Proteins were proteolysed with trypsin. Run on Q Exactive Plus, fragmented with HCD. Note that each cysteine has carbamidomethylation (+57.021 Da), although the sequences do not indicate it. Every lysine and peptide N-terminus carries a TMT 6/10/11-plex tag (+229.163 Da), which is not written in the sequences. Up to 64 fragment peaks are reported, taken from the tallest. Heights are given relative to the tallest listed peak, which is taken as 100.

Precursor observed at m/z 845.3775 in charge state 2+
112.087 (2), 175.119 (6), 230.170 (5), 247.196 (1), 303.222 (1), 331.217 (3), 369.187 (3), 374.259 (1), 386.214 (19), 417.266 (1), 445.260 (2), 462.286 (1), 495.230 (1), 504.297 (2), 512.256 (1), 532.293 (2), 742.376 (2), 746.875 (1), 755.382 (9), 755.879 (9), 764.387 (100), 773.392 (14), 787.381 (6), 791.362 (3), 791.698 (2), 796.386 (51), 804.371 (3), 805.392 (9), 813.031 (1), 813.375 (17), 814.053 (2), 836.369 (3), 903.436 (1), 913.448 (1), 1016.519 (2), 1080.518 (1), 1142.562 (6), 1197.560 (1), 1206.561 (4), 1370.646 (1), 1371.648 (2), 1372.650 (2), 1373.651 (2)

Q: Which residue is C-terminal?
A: R = arginine.

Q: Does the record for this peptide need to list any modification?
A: Yes; oxidation on M4 and phosphorylation on S11.

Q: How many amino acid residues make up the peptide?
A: The peptide is 14 residues long.

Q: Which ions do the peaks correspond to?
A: 112.087 (R-NH3 immonium); 175.119 (y1); 230.170 (cleaved tag); 303.222 (a1); 331.217 (b1); 369.187 (y3-NH3); 386.214 (y3); 417.266 (a2); 445.260 (b2); 504.297 (a3); 512.256 (y5-H3PO4); 532.293 (b3); 796.386 (prec-H3PO4(2+)); 813.375 (prec-CH4SO(2+)); 836.369 (prec-H2O(2+)); 903.436 (b8-CH4SO); 913.448 (y10-H3PO4); 1016.519 (b9-CH4SO); 1080.518 (b9); 1206.561 (b11-H3PO4)

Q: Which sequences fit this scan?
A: TNSM(+15.99)GSSGLGS(+79.97)PNR 99%